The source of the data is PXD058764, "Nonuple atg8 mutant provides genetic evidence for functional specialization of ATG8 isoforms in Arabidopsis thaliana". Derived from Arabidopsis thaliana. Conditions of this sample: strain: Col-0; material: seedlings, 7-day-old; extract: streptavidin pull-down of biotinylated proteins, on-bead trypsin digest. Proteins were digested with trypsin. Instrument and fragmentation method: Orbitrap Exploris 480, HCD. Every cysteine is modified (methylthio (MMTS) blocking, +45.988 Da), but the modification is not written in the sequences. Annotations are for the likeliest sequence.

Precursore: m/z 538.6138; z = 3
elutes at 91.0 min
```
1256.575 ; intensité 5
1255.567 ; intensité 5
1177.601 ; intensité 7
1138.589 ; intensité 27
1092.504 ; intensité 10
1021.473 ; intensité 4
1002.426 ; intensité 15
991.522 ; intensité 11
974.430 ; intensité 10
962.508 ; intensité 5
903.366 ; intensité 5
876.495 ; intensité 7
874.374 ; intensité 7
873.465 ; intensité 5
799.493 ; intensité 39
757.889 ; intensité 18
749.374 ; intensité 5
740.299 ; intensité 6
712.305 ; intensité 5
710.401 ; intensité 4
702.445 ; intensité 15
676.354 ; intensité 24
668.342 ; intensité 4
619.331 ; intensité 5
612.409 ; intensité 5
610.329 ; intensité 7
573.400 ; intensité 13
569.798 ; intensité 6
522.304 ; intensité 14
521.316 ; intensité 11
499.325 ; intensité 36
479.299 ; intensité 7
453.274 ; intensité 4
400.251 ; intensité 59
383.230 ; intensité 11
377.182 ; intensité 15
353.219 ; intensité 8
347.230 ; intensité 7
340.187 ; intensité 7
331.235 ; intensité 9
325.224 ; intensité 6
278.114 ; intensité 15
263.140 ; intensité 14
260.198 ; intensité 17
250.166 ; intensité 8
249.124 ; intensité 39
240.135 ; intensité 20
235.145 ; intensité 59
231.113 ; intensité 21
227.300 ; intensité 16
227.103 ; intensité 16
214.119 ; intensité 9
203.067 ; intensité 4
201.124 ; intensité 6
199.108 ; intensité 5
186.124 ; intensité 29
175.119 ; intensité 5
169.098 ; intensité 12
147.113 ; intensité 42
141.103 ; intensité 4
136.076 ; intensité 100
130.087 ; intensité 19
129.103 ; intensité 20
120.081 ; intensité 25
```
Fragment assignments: 147.113 = y1 +K, 260.198 = y2 +L, 331.235 = y3 +A, 499.325 = y5 +PA, 250.166 = y5^2+, 612.409 = y6 +L, 991.522 = y9 +D[Cation:Na]NQ, 1138.589 = y10 +F, 569.798 = y10^2+, 619.331 = y11^2+ +V, 676.354 = y12^2+ +N, 757.889 = y13^2+ +Y, 263.140 = b2 +VY, 377.182 = b3 +N, 874.374 = b7, 1002.426 = b8 +Q, 129.103 = y1-H2O, 130.087 = y1-NH3, 610.329 = y11-H2O^2+, 749.374 = y13-NH3^2+, 235.145 = a2, 974.430 = a8, 141.103 = internal-PA-CO, 169.098 = internal-PA, 186.124 = internal-NV-CO, 214.119 = internal-NV, 240.135 = internal-PAA, 278.114 = internal-YN, 353.219 = internal-LPAA, 120.081 = F immonium, 136.076 = Y immonium
First choice: VYNVFDNQLPAALK, carrying a sodium ion in place of a proton (+21.982 Da) at an undetermined site
Assignment confidence: 90%
Other possibilities: none
Observed mass: 1612.820 Da